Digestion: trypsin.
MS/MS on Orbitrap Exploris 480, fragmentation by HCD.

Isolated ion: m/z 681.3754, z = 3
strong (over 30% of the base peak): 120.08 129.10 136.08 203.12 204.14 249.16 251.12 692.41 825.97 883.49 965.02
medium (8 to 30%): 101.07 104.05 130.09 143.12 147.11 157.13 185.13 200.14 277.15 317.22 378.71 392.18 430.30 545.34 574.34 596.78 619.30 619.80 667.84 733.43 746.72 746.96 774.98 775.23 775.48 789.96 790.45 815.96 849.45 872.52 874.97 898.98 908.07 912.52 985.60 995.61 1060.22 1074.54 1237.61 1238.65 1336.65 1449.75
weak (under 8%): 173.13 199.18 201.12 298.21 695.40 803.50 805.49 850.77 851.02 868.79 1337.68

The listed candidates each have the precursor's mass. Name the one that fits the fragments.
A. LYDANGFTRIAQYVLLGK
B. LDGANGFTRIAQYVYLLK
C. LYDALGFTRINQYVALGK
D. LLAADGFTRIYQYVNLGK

Best fit: A
Match counts for b and y ions: 11 for A, 2 for B, 9 for C and 5 for D.

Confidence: firm, 99%
Fragment assignments: 136.08 is Imm-Y | 883.49 is y16(2+) | 249.16 is a2 | 120.08 is Imm-F | 129.10 is y1-H2O | 965.02 is y17(2+) | 204.14 is y2 | 825.97 is y15(2+) | 317.22 is y3 | 157.13 is int(IA-CO) | 185.13 is int(IA) | 147.11 is y1 | 790.45 is y14(2+) | 430.30 is y4 | 392.18 is b3 | 733.43 is y13(2+) | 277.15 is b2 | 101.07 is Imm-Q | 130.09 is y1-NH3 | 874.97 is y16-NH3(2+)